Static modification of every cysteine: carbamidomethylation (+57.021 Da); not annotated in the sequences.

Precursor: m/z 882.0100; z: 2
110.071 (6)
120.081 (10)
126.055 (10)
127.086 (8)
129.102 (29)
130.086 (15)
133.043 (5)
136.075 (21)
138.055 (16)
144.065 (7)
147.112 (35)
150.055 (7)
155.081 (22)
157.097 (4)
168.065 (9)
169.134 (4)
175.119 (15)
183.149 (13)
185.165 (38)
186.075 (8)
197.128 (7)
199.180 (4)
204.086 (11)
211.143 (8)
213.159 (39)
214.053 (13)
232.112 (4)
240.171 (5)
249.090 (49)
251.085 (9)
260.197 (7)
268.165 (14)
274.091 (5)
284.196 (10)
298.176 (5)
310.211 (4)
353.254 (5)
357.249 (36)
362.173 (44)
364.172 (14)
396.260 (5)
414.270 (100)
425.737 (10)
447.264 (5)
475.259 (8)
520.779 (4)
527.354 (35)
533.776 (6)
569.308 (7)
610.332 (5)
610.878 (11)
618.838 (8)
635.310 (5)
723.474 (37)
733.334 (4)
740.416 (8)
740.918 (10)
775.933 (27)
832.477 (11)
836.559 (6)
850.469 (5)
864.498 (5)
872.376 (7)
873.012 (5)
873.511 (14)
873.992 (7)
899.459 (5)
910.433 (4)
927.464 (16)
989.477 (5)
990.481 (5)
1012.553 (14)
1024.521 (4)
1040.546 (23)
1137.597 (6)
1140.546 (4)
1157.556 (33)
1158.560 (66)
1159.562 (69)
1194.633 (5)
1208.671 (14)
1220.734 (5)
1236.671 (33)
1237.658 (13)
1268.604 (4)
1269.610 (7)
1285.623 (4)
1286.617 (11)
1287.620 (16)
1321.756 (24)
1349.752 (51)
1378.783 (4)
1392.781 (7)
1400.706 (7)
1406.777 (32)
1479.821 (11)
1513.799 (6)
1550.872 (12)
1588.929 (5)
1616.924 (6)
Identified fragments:
414.270	y4
1349.752	b13
213.159	b2
185.165	a2
723.474	y7
357.249	y3
527.354	y5
147.112	y1
1236.671	b12
1406.777	b14
129.102	y1-H2O
775.933	y15 2+
1321.756	a13
1040.546	b10
155.081	int. GP
927.464	b9
130.086	y1-NH3
1012.553	a10
268.165	int. IGP
1208.671	a12
183.149	int. IP-CO
1550.872	y15
610.878	y11 2+
1479.821	y14
832.477	y16 2+
284.196	b3
740.918	y14 2+ 13C
618.838	b12 2+
211.143	int. IP
127.086	int. GP-CO
740.416	y14 2+
569.308	b11 2+
1392.781	y13
197.128	int. PV
260.197	y2
1137.597	b11
836.559	y8
1616.924	b16
873.012	parent-H2O 2+
396.260	y4-H2O
1220.734	y11
520.779	b10 2+
1378.783	a14
910.433	b9-NH3
169.134	int. PV-CO
310.211	int. IPV
Candidate peptides:
1. VLASGDNNRIPVIGPLK [very high]
Mods: none
Calculated mass: 1762.0101 Da
Precursor error: -2.6 ppm
Cleavages seen: 13 of 16
From protein: Lysosomal phospholipase A and acyltransferase (PLA2G15, Q8NCC3)
Residues: 239-255
Species: Homo sapiens
Measured neutral mass: 1762.005 Da
Residues the ladder does not order: G5-D6, N7-R9

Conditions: The origin of the sample is Homo sapiens. Conditions of this sample: material: urine; clinical group: healthy; extract: protein fraction (ultrafiltration retentate, digested); fraction: fraction 6; method: LC-MS/MS, Q Exactive. Ions fragmented via HCD.